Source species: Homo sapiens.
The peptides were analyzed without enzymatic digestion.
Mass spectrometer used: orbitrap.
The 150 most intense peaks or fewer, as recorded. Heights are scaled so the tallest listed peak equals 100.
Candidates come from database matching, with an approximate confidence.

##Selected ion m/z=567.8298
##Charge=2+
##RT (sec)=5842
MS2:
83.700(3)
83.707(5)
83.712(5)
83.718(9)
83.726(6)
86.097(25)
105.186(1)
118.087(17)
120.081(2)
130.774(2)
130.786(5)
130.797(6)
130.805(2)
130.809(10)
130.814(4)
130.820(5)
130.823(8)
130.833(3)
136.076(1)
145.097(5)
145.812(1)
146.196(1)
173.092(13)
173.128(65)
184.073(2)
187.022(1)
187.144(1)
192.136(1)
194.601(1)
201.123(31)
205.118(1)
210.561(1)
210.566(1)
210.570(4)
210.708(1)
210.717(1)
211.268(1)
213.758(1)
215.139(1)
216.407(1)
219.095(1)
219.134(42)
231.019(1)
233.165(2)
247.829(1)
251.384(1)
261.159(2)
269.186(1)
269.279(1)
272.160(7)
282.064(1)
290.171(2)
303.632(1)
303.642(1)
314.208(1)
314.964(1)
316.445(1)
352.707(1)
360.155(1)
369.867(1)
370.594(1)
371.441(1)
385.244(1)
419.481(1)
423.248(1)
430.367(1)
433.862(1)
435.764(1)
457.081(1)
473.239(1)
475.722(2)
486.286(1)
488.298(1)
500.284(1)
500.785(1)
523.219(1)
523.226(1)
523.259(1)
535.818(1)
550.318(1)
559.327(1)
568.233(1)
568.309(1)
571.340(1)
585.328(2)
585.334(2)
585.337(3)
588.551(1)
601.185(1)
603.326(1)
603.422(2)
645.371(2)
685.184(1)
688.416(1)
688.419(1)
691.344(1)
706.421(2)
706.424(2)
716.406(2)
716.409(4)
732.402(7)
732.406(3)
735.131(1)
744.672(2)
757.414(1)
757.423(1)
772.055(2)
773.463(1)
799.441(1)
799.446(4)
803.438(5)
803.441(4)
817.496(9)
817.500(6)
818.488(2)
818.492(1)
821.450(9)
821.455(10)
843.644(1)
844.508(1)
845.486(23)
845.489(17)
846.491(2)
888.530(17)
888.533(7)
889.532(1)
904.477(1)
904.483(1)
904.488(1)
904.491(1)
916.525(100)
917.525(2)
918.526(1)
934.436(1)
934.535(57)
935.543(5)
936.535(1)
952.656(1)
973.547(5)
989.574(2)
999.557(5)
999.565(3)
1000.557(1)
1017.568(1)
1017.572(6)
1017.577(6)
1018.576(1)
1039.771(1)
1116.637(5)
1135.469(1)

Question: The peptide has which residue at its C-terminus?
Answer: V (valine).

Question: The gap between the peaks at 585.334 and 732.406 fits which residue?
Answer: The gap is 147.072, which matches phenylalanine (F), residue mass 147.068.

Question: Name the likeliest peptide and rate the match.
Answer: SLLDRFLATV - 0.99

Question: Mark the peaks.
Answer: imm L/I (86.10); y1 (118.09); imm F (120.08); internal AT-CO (145.10); internal AT (173.09); a2 (173.13); b2 (201.12); y2 (219.13); internal FL-CO (233.17); internal FL (261.16); y3-H2O (272.16); y3 (290.17); b3 (314.21); y4-H2O (385.24); b7^2 (423.25); internal RFLA (488.30); b9-H2O^2 (500.28); y5 (550.32); b5 (585.33); y6-H2O (688.42); y6 (706.42); b6 (732.41); y7-H2O (803.44); a7 (817.50); a7 isotope (818.49); y7 (821.45); b7 (845.49); b7 isotope (846.49); a8 (888.53); a8 isotope (889.53); b8 (916.53); b8 isotope (917.53); b8 2nd isotope (918.53); y8 (934.54); y8 isotope (935.54); a9 (989.57); b9-H2O (999.57); b9 (1017.57); b9 isotope (1018.58)